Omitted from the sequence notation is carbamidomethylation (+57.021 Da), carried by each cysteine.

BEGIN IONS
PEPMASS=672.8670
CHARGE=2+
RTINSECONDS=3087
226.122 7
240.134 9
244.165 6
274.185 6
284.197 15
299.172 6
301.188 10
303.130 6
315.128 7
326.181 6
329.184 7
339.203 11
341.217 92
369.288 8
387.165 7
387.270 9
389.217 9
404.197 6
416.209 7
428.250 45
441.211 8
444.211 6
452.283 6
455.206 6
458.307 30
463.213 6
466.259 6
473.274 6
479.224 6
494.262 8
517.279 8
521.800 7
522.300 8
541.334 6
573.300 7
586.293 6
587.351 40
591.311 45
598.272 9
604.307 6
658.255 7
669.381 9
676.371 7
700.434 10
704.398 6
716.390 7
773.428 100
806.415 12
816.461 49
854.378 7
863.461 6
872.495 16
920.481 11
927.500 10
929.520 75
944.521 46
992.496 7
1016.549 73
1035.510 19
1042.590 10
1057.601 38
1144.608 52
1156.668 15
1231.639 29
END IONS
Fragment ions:
m/z 274.185: y2+ +VR
m/z 387.270: y3+ +I
m/z 458.307: y4+ +A
m/z 587.351: y5+ +E
m/z 773.428: y6+ +W
m/z 872.495: y7+ +V
m/z 929.520: y8+ +G
m/z 1016.549: y9+ +S
m/z 1144.608: y11+ +GA
m/z 1231.639: y12+ +S
m/z 329.184: b4+
m/z 416.209: b5+ +S
m/z 240.134: b3-H2O+
m/z 301.188: a4+
m/z 284.197: int. AIV
m/z 303.130: int. SGAS
m/z 387.165: int. WEA
Putative peptide: LSGASGVWEAIVR
Match probability: 99%
Other possibilities: none in contention
Modifications: none; Elemental formula: C60H97N17O18; Monoisotopic mass: 1343.7197 Da; Mass error: -0.2 ppm; Bonds covered: 10 of 12

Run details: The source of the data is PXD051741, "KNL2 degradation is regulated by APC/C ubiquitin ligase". In terms of species, the sample is from Arabidopsis thaliana. Sample details: extract: IgG bead affinity purification, in-gel tryptic digest. Enzyme used for proteolysis: trypsin. The instrument was maXis.